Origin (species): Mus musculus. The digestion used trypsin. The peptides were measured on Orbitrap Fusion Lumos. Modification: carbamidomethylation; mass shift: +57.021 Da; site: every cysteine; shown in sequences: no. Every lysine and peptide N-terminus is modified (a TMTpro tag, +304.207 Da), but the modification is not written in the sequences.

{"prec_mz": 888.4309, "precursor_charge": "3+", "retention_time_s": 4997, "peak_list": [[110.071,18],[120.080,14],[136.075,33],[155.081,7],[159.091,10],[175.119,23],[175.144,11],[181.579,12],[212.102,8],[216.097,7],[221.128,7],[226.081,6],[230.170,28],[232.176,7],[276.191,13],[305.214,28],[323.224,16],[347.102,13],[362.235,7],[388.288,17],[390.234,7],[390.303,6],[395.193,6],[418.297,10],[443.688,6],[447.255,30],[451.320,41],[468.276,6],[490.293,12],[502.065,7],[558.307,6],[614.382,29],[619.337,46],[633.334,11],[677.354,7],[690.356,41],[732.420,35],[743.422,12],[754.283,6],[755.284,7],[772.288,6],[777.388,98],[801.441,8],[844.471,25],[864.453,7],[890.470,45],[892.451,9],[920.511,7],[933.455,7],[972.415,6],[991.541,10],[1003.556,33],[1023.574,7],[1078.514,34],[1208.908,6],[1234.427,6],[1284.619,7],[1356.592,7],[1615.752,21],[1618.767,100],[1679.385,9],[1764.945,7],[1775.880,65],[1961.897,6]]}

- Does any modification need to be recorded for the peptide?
  Nope.

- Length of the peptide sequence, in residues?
  Number of residues: 17.

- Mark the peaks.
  {"y1": 451.32, "y2": 614.38, "y3": 743.42, "y4": 844.47, "y5": 991.54, "b1": 362.24, "b2": 490.29, "b3": 619.34, "b4": 732.42, "b5": 892.45, "b7": 1078.51, "a5": 864.45, "internal-CAD": 347.10, "imm F": 120.08, "imm Y": 136.08, "tag ion": 305.21}

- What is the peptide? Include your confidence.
  GQELCADYSENTFTEYK, 0.99

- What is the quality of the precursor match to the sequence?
  Error -0.3 ppm vs. calculated m/z 888.4312.

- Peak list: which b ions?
  b1, b2, b3, b4, b5 and b7.